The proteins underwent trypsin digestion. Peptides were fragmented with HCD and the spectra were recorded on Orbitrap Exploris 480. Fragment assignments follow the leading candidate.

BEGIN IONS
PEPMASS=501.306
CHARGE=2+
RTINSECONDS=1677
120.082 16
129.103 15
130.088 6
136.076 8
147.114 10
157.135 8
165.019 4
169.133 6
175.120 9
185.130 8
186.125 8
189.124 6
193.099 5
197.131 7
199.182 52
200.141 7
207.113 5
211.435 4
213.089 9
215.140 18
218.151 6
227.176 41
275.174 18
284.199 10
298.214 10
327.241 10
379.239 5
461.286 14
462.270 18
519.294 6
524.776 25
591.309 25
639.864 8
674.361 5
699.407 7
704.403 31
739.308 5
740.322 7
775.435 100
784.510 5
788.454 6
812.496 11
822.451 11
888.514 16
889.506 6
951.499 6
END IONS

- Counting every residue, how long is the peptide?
  It contains 9 residues.

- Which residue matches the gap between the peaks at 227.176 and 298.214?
  For a gap of 71.038, the match is alanine (A), with residue mass 71.037.

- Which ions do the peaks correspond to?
  175.120: y(1) +R
462.270: y(4) +SLS
591.309: y(5) +E
704.403: y(6) +L
775.435: y(7) +A
888.514: y(8) +L
227.176: b(2) +LL
298.214: b(3) +A
199.182: a(2)
157.135: internal-LA-CO
185.130: internal-LA

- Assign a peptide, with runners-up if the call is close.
  LLALESLSR (prob. 0.99)

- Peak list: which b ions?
  b2 and b3.

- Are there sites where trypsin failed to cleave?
  None.